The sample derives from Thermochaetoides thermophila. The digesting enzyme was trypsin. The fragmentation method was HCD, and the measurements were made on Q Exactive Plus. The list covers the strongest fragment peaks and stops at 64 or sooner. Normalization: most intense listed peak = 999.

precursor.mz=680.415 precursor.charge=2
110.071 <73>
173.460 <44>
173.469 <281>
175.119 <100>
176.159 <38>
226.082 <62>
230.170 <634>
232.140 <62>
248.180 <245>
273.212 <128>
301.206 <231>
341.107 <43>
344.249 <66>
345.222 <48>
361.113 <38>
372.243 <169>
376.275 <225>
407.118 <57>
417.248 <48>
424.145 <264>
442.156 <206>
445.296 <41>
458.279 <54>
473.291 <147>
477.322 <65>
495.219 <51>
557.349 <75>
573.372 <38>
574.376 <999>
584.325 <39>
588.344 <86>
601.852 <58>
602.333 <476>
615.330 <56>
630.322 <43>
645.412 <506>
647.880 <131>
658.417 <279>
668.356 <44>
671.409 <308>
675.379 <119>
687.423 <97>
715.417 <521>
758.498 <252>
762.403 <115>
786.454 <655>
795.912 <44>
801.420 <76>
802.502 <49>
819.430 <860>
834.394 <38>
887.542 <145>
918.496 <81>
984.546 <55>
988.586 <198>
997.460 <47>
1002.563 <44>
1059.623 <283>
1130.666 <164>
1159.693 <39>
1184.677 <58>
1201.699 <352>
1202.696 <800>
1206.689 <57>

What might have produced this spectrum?
[+229.1629]-AATEIAPTK[+229.1629] (prob. 99%)

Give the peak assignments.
{"tag ion": 230.170, "a1": 273.212, "b1": 301.206, "a2": 344.249, "b2": 372.243, "y1": 376.275, "a3": 445.296, "b3": 473.291, "y2": 477.322, "y3-17": 557.349, "y3": 574.376, "b4-18": 584.325, "b4": 602.333, "y4": 645.412, "parent-18^2": 671.409, "a5": 687.423, "b5": 715.417, "y5": 758.498, "b6": 786.454, "y6": 887.542, "b8": 984.546, "y7": 988.586, "y8": 1059.623}

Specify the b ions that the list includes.
b1, b2, b3, b4, b5, b6 and b8.

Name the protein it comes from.
Large ribosomal subunit protein uL22 (CTHT_0067970, G0SGY1, Chaetomium thermophilum), residues 5 to 13.

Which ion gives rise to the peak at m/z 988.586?
m/z: 988.586 | Ion: y7 | Description: the last 7 residues (TEIAPTK), charge 1+

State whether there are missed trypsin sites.
There are none.